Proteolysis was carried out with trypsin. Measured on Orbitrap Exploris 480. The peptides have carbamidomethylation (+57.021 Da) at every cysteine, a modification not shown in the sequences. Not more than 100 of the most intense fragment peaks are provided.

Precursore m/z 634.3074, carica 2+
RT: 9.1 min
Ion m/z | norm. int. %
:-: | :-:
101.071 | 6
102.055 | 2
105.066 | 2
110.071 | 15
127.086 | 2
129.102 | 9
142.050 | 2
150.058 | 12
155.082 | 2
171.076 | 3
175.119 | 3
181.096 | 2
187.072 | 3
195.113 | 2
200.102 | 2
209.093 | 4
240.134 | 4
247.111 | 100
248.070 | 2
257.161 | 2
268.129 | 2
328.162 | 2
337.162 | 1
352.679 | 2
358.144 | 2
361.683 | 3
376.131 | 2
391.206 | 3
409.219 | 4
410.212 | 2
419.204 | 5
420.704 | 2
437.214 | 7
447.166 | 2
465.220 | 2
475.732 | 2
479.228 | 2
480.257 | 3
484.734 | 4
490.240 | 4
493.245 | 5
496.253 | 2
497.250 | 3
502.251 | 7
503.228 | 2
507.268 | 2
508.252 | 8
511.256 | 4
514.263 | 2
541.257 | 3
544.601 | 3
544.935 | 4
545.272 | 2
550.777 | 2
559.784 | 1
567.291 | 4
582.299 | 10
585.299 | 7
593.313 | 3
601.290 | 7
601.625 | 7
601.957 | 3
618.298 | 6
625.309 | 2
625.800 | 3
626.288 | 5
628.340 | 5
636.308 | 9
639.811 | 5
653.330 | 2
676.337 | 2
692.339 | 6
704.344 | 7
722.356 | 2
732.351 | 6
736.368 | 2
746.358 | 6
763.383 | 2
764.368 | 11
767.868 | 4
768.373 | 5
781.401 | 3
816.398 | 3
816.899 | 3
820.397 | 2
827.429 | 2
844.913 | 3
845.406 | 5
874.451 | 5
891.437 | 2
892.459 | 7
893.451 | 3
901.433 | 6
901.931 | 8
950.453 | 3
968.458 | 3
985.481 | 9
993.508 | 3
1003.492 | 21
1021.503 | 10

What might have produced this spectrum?
EGIHAQQKEPM
Confidence: confident
Could also be: none

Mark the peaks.
immonium Q 101.071 | a(1) 102.055 | immonium H 110.071 | y(1) 150.058 | b(2) 187.072 | internal AQ 200.102 | y(2) 247.111 | internal QK 257.161 | internal AQQ 328.162 | internal HAQ 337.162 | y(3)-H2O 358.144 | a(4) 409.219 | b(4)-H2O 419.204 | b(4) 437.214 | internal HAQQ 465.220 | y(8)-H2O++ 475.732 | a(5) 480.257 | y(8)++ 484.734 | b(5)-H2O 490.240 | b(9)-H2O++ 502.251 | b(5) 508.252 | b(9)++ 511.256 | internal QQKE 514.263 | b(10)-H2O++ 550.777 | b(10)++ 559.784 | b(6)-H2O 618.298 | precursor-H2O++ 625.309 | precursor-NH3++ 625.800 | b(6) 636.308 | a(7) 736.368 | b(7)-H2O 746.358 | b(7) 764.368 | b(8)-H2O 874.451 | b(8) 892.459 | y(8)-H2O 950.453 | y(8) 968.458 | a(9) 993.508 | b(9)-H2O 1003.492 | b(9) 1021.503

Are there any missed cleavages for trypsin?
1; cleavage was missed after K8.

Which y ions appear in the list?
y1, y2 and y8.

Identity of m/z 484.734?
The signal at m/z 484.734 corresponds to y(8)++, namely the last 8 residues (HAQQKEPM), charge 2+.